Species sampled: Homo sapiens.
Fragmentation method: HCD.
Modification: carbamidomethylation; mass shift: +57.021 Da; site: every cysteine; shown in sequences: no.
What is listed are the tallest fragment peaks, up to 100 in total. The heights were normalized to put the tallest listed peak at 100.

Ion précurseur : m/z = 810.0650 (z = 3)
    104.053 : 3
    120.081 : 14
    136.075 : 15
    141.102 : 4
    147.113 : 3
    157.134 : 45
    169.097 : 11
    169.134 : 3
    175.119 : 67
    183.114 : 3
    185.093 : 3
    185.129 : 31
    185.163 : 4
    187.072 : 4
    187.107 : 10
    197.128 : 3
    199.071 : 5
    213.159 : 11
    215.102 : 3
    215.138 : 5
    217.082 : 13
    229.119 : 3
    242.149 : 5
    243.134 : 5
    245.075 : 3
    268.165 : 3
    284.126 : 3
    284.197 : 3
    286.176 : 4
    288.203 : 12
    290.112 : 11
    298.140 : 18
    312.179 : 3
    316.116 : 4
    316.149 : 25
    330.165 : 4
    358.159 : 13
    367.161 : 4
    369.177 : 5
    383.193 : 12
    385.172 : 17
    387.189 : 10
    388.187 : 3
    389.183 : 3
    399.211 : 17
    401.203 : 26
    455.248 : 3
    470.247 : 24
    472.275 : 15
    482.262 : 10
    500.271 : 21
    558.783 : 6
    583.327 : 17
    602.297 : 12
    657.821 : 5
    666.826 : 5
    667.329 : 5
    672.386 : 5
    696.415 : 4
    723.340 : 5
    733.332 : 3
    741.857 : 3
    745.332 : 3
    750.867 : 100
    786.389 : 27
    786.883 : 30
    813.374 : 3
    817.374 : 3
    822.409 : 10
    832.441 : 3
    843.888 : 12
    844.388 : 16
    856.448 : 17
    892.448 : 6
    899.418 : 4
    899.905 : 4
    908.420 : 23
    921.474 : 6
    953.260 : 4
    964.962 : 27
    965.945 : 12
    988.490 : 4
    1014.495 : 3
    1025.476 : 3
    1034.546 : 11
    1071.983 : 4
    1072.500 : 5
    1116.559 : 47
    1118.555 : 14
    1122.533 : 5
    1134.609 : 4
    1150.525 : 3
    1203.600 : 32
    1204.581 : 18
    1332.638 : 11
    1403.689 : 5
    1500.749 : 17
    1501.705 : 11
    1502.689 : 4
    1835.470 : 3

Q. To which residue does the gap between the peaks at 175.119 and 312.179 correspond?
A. Spacing 137.060 -> histidine (H), residue mass 137.059.

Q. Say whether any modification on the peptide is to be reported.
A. None.

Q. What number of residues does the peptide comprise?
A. Its length is 22 residues.

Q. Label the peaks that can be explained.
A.
y1 +R	175.119
y2 +H	312.179
y3 +S	399.211
y4 +A	470.247
y5 +L	583.327
y6 +L	696.415
y7 +C	856.448
y9 +PY	1116.559
y9++	558.783
y10 +S	1203.600
y10++	602.297
y11 +E	1332.638
y11++	666.826
y12 +A	1403.689
y13++ +P	750.867
y14++ +A	786.389
y15++ +D	843.888
y16++ +E	908.420
y17++ +L	964.962
y18++ +V	1014.495
y20++ +TD	1122.533
b2 +AL	185.129
b3 +T	286.176
b4 +D	401.203
b5 +V	500.271
y11-H2O++	657.821
y13-H2O++	741.857
y16-H2O++	899.418
y16-NH3++	899.905
b3-H2O	268.165
b4-H2O	383.193
b5-H2O	482.262
a2	157.134
a5	472.275
int(AP-CO)	141.102
int(AP)	169.097
int(SP)	185.093
int(VL-CO)	185.163
int(DA)	187.072
int(DV-CO)	187.107
int(LT-H2O)	197.128
int(TD-H2O)	199.071
int(VL)	213.159
int(DV)	215.102
int(LT)	215.138
int(TD)	217.082
int(LE)	243.134
int(ED)	245.075
int(DAP)	284.126
int(PAE)	298.140
int(EDA)	316.116
int(TDV)	316.149
int(LTD)	330.165
int(LED)	358.159
int(APAE)	369.177
int(PAES)	385.172
imm. Y	136.075
y11++ M+1	667.329
y14++ M+1	786.883
y15++ M+1	844.388

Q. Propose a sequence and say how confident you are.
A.
#1 ALTDVLEDAPAESPYCLLASHR: 99%

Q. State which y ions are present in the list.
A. y1, y2, y3, y4, y5, y6, y7, y9, y10, y11, y12, y13, y14, y15, y16, y17, y18 and y20.